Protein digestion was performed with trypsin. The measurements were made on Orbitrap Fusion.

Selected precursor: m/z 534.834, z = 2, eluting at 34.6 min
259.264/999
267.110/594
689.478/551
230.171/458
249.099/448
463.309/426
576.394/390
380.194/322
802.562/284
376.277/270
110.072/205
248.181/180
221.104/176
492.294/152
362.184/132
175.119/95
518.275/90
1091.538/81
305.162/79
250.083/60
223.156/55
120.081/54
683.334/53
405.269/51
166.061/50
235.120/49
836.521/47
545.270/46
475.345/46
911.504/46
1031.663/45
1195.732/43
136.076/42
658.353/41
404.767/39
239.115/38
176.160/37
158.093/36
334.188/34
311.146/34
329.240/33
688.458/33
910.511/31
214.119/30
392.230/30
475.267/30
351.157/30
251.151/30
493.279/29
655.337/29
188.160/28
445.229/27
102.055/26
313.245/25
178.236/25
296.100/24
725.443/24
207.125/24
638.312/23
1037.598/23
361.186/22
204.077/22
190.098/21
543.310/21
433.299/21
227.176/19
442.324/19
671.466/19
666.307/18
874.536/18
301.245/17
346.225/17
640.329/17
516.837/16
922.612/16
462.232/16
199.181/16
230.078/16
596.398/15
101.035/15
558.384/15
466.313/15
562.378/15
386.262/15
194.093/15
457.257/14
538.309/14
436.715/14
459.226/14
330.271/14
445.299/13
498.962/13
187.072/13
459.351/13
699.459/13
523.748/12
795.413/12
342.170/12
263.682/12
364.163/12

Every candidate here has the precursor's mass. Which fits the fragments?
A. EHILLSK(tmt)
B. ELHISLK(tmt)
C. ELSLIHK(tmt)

Candidate A. Per candidate, the matched b and y ions number 8 for A, 5 for B and 1 for C.

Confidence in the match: 0.98
Interpreted peaks:
102.06 a1
110.07 immonium H
199.18 int IL-CO
223.16 int HI-CO
227.18 int IL
230.17 tag ion
239.12 a2
249.10 b2-H2O
251.15 int HI
267.11 b2
362.18 b3-H2O
376.28 y1
380.19 b3
445.30 y2-H2O
463.31 y2
475.27 b4-H2O
493.28 b4
558.38 y3-H2O
576.39 y3
671.47 y4-H2O
689.48 y4
802.56 y5